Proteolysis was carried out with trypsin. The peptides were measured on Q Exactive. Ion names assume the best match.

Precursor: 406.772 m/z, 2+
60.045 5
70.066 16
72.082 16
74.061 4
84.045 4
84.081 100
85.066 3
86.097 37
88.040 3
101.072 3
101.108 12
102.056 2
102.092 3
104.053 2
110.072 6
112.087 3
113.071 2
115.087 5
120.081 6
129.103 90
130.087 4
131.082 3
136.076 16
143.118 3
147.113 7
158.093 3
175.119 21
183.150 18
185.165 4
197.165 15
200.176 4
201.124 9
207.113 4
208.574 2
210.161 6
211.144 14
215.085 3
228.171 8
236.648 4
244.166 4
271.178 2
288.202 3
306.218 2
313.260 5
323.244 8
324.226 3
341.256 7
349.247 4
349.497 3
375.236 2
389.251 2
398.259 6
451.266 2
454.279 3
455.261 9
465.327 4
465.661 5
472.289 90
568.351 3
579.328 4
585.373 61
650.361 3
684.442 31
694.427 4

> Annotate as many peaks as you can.
175.119: y(1) | 288.202: y(2) | 375.236: y(3) | 472.289: y(4) | 236.648: y(4)(2+) | 585.373: y(5) | 684.442: y(6) | 228.171: b(2) | 341.256: b(3) | 158.093: y(1)-17 | 271.178: y(2)-17 | 454.279: y(4)-18 | 455.261: y(4)-17 | 568.351: y(5)-17 | 210.161: b(2)-18 | 211.144: b(2)-17 | 323.244: b(3)-18 | 324.226: b(3)-17 | 101.108: a(1) | 200.176: a(2) | 313.260: a(3) | 398.259: precursor-17(2+) | 201.124: int SL | 60.045: immonium S | 70.066: immonium P | 72.082: immonium V | 84.081: immonium K-17 | 86.097: immonium L/I | 112.087: immonium R-17

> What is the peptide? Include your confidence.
{"KVIPSLR": 0.99}

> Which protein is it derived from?
Cytokinin riboside 5'-monophosphate phosphoribohydrolase (VL15_29595, A0A0J5WBH5, Burkholderia cepacia), residues 5 to 11 (not unique: other genes encoding it, 8).

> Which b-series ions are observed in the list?
b2 and b3.

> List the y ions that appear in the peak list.
y1, y2, y3, y4, y5 and y6.